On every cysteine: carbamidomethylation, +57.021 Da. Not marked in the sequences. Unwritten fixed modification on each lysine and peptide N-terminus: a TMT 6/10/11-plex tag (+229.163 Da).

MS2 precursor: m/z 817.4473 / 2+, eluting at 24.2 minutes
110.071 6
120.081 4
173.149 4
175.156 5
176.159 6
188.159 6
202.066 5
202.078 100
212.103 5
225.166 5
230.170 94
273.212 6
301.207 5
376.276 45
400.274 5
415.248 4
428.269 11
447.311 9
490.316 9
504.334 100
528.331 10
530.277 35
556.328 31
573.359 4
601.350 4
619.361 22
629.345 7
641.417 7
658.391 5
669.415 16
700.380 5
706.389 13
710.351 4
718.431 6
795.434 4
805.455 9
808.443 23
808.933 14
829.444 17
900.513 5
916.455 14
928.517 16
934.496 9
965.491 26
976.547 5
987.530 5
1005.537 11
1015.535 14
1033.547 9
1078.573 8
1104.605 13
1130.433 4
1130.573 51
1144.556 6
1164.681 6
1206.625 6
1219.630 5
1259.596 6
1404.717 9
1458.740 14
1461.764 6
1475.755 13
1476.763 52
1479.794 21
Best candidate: ANDVASQ(+0.98)VQ(+0.98)NK
Probability: 95%
Modified residues: deamidation on Q7 and deamidation on Q9 | Molecular formula: C63[13C]8H118N16[15N]2O25 | Calculated monoisotopic mass: 1632.8725 Da | Cleavages seen: 9 of 10 | Neutral mass: 1632.880 Da
Fragment matches:
* 230.17 = whole tag
* 273.21 = a(1)
* 301.21 = b(1)
* 376.28 = y(1)
* 415.25 = b(2)
* 490.32 = y(2)
* 530.28 = b(3)
* 601.35 = y(3)-H2O
* 619.36 = y(3)
* 629.35 = b(4)
* 700.38 = b(5)
* 718.43 = y(4)
* 808.44 = parent-H2O²⁺
* 808.93 = parent-NH3²⁺
* 916.46 = b(7)
* 934.50 = y(6)
* 987.53 = y(7)-H2O
* 1005.54 = y(7)
* 1015.54 = b(8)
* 1104.61 = y(8)
* 1144.56 = b(9)
* 1219.63 = y(9)

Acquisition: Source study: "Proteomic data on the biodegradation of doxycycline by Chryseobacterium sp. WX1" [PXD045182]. Source organism: Chryseobacterium sp. P567. Recorded for this sample: strain: WX1; material: cells; time: 24 h; medium: doxycycline degradation medium. Protein cleavage by trypsin. The instrument was Orbitrap Exploris 480, and the fragmentation method was HCD.